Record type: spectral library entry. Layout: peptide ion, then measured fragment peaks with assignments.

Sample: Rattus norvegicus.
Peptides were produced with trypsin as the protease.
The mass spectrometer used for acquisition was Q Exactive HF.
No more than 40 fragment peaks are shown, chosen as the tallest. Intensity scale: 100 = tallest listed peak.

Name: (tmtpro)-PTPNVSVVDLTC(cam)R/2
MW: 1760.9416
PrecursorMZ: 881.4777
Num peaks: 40
138.055 10
168.066 3
175.119 5 y(1)+
204.087 5
230.170 5
233.180 3
274.092 3
305.215 6 cleaved tag
318.123 3 y(2)-NH3+
459.289 2
475.320 4 a(2)+
503.315 13 b(2)+
549.281 27 y(4)+
664.309 3 y(5)+
714.410 4 b(4)+
763.378 2 y(6)+
813.480 5 b(5)+
900.511 4 b(6)+
949.478 7 y(8)+
981.569 3 b(7)-H2O+
999.580 3 b(7)+
1048.547 3 y(9)+
1098.648 2 b(8)+
1213.676 7 b(9)+
1259.642 27 y(11)+
1360.690 4 y(12)+
1457.743 8
1529.777 4
1532.787 5
1556.787 4
1561.801 3
1583.790 6
1587.805 11
1600.812 55
1604.825 13
1605.828 41
1631.816 2
1717.924 5
1743.931 8
1761.949 100 precursor+
Probability: 99%